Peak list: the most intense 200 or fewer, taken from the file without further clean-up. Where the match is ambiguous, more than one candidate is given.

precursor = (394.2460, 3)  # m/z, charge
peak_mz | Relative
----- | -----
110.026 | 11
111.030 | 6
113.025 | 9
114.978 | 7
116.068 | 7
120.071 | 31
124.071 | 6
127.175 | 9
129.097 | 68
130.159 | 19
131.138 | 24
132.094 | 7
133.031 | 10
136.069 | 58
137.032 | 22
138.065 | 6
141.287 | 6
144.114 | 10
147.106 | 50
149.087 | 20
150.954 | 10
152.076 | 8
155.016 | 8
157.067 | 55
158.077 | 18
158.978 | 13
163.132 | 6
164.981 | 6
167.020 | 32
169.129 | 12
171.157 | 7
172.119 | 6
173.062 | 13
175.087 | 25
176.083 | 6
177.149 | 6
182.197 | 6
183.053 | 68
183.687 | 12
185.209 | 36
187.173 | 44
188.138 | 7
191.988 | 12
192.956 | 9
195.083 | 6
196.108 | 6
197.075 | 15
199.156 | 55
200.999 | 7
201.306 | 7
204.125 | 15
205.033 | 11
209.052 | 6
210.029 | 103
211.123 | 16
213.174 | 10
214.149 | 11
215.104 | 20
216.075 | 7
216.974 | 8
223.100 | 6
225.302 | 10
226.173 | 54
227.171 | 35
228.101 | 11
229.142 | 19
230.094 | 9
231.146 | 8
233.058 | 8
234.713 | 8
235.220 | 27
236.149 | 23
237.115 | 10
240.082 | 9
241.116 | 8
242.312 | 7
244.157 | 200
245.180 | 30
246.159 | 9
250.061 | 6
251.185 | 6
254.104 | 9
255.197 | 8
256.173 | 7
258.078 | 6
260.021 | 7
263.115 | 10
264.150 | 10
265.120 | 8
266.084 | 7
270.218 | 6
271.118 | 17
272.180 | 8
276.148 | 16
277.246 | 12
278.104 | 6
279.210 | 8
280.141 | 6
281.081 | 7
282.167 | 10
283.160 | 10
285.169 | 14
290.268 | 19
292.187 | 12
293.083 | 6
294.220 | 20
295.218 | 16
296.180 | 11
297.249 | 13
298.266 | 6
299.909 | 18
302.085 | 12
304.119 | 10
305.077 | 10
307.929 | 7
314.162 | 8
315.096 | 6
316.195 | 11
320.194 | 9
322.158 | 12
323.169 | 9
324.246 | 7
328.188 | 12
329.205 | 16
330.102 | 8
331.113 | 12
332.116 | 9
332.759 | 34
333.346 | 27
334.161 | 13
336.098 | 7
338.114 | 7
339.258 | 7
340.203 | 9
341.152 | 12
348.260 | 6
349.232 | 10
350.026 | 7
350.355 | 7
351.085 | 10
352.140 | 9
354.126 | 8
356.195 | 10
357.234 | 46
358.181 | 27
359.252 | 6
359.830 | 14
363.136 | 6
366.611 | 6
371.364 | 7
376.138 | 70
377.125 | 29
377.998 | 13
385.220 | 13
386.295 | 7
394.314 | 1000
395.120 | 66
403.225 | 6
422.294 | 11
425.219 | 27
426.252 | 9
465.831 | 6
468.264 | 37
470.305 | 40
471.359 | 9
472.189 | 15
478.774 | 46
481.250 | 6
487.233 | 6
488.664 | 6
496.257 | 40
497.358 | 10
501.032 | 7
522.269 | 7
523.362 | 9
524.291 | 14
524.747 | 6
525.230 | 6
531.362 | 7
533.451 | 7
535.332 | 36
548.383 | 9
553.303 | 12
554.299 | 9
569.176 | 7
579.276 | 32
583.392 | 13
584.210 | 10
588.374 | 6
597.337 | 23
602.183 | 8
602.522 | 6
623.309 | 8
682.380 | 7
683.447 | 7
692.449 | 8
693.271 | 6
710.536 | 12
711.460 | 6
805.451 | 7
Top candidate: GRGPGATLILPK picked at isotope +1, 0.70 / other, 0.30
Fragment assignments: y2 at 244.157, b6 at 496.257, a6 at 468.264, b5 at 425.219, b9-18 at 805.451, b9-18(2+) at 403.225

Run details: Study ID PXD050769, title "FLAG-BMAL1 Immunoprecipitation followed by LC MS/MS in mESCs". The sample derives from Mus musculus. Conditions of this sample: strain: embryonic stem cells; material: nuclear extract; genotype: FLAG-BMAL1 expressing; treatment: anti-FLAG immunoprecipitation; extract: anti-FLAG pull-down, on-bead tryptic digest. Peptides were produced with trypsin as the protease. Tandem mass spectra were obtained on LTQ Orbitrap by means of HCD fragmentation.